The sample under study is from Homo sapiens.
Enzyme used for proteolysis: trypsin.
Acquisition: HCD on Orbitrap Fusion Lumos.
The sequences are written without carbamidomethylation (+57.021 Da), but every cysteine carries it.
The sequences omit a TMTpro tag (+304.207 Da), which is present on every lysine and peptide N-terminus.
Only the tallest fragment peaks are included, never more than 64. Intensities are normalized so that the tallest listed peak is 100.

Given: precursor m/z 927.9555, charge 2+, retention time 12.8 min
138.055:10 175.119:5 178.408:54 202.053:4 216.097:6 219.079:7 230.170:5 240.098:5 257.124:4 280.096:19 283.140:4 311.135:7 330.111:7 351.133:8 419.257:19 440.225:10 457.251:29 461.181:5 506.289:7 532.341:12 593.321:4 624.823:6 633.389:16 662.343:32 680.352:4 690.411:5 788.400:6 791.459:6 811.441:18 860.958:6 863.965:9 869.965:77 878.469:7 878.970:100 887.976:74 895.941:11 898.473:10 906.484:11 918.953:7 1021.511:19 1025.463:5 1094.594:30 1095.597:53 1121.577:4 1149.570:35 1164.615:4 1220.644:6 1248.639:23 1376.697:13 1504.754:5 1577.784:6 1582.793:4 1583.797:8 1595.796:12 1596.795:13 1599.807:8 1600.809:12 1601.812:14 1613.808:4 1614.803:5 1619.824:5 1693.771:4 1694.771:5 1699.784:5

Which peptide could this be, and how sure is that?
* NITGTDDQVQQAM[+15.9949]N (probable, 90%)

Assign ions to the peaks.
| m/z | ion |
|---|---|
| 1149.570 | b_8 |
| 1248.639 | b_9 |
| 419.257 | b_1 |
| 1021.511 | b_7 |
| 280.096 | y_2 |
| 633.389 | b_3 |
| 1376.697 | b_10 |
| 532.341 | b_2 |
| 906.484 | b_6 |
| 895.941 | precursor-CH4SO 2+ |
| 351.133 | y_3 |
| 1220.644 | a_9 |
| 791.459 | b_5 |
| 216.097 | y_2-CH4SO |
| 1504.754 | b_11 |
| 690.411 | b_4 |
| 461.181 | y_4-H2O |
| 1121.577 | a_8 |